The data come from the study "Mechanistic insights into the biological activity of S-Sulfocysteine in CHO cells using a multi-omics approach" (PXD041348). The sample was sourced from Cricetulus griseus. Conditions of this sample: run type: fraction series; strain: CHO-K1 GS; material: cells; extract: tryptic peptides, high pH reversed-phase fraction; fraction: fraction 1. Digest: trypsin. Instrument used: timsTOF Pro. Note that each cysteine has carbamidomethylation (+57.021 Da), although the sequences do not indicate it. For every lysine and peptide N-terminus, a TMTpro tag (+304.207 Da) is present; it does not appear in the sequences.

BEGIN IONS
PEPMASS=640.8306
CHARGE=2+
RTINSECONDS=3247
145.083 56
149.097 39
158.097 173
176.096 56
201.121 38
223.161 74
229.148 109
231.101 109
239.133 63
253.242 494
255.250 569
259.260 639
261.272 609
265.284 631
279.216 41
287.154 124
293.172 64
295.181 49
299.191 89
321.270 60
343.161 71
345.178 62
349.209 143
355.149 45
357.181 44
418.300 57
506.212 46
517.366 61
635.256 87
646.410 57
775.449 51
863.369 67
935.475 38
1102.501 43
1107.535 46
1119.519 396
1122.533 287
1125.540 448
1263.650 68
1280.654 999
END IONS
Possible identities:
- LVEECNGR | 0.90
Modifications: only the fixed ones | Elemental formula: C46[13C]7H90N14[15N]2O18S | Calculated mass: 1279.6515 Da | Share of listed intensity explained: 20% | Bond coverage: 5 of 7 | Order taken from the database: N6-R8
Fragment matches: [(418.300, "b1"), (506.212, "y4"), (517.366, "b2"), (635.256, "y5"), (646.410, "b3"), (775.449, "b4"), (863.369, "y7"), (935.475, "b5"), (1280.654, "prec")]